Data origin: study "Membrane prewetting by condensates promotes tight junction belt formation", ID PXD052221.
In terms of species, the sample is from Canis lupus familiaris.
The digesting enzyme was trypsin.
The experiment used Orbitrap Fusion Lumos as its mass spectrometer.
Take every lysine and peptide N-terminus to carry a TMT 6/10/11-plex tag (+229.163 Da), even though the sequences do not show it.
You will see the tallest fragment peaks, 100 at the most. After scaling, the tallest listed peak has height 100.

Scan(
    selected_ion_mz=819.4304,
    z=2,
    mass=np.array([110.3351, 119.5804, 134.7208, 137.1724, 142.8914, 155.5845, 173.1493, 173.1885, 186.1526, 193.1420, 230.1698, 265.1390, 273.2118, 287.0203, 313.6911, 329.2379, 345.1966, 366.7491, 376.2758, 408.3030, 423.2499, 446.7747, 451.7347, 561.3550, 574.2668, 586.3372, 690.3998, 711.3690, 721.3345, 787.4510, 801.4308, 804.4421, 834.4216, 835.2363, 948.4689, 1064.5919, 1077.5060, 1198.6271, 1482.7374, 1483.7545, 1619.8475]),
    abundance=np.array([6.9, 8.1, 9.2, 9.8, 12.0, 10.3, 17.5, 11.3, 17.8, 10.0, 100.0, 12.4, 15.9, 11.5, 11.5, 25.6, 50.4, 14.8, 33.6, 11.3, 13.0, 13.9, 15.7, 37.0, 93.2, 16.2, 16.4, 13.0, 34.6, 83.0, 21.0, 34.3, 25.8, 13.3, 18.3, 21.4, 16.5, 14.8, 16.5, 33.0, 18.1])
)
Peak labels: 376.2758 y1+ +K, 561.3550 y3+ +GQ, 690.3998 y4+ +E, 804.4421 y5+ +N, 1064.5919 y7+ +FI, 345.1966 b1+ +D, 574.2668 b3+ +ND, 721.3345 b4+ +F, 834.4216 b5+ +I, 948.4689 b6+ +N, 1077.5060 b7+ +E, 230.1698 whole tag
Putative IDs: {"DNDFINEGQK": "80%", "DNDFLNEGQK": "20%"}